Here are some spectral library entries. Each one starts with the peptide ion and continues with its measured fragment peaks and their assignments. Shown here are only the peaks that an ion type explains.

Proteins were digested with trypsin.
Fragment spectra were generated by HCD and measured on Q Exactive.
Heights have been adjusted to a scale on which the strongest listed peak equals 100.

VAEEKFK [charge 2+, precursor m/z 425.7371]
143.12;42 a_2
147.11;9 y_1
171.11;32 b_2
173.09;4 int(AE-CO)
201.09;13 int(AE)
259.09;14 int(EE)
276.17;24 y_2-H2O
300.15;2 b_3
330.13;16 int(AEE)
331.68;8 y_5-H2O 2+
376.20;4 y_6 2+
422.28;21 y_3
533.31;8 y_4-H2O
551.32;18 y_4
662.35;15 y_5-H2O
680.36;62 y_5
733.38;3 y_6-H2O
751.40;100 y_6
P(correct): 95%

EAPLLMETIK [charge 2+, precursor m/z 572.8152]
147.11;11 y_1
169.10;4 int(AP)
173.09;25 a_2
183.08;6 b_2-H2O
183.15;54 int(PL-CO)
201.09;6 b_2
211.14;48 int(PL)
215.14;4 int(TI)
227.17;7 int(LL)
260.20;7 y_2
280.13;31 b_3-H2O
324.23;7 int(PLL)
361.25;6 y_3
393.22;9 b_4-H2O
472.78;31 y_8 2+
473.28;33 y_8 2+ isotope
490.29;8 y_4
621.33;49 y_5
734.41;100 y_6
847.50;46 y_7
944.55;24 y_8
P(correct): 99%